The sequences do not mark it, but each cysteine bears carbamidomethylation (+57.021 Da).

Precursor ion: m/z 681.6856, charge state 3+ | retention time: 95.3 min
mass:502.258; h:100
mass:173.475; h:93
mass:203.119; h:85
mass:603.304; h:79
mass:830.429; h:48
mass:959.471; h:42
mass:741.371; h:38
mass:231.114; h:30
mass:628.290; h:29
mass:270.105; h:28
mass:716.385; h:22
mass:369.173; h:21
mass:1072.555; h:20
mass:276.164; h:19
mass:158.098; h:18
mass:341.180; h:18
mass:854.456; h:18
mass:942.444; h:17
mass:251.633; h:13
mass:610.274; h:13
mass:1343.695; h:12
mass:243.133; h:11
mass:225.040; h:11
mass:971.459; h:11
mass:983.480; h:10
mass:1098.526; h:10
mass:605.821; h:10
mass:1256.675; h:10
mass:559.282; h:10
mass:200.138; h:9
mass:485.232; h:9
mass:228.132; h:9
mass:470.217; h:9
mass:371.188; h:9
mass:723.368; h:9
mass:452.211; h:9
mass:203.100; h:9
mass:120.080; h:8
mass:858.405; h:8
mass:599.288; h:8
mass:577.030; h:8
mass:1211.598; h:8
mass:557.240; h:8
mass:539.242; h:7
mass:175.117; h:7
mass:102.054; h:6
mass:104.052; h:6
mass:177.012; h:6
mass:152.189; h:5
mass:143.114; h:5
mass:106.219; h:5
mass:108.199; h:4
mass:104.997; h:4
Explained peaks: 175.117 (y1) | 276.164 (y2) | 502.258 (y4) | 251.633 (y4++) | 603.304 (y5) | 716.385 (y6) | 830.429 (y7) | 959.471 (y8) | 1072.555 (y9) | 1256.675 (y11) | 1343.695 (y12) | 231.114 (b2) | 485.232 (y4-NH3) | 942.444 (y8-NH3) | 203.119 (a2) | 200.138 (internal NL-CO) | 228.132 (internal NL) | 243.133 (internal LE) | 270.105 (internal PGD) | 369.173 (internal VPGD) | 470.217 (internal PGDVT) | 102.054 (Imm-E) | 104.052 (Imm-M)
Assignment: MVPGDVTSALLENLTPETR (confidence 99%)
PTMs: none | Chemical formula: C87H147N23O31S | Calculated mass: 2042.0354 Da | Error: -0.2 ppm | Intensity explained: 60% | Cleavages seen: 11 of 18 | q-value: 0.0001 | Precursor neutral mass: 2042.035 Da | Residues the ladder does not order: M1-V2, P3-T7, A9-L10, P16-E17

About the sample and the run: Organism(s): Labeo rohita. Sample conditions: material: intestine tissue; treatment: vehicle (PBS injection); time: 48 hours post infection. Digested with trypsin. Instrument: Orbitrap Fusion, HCD.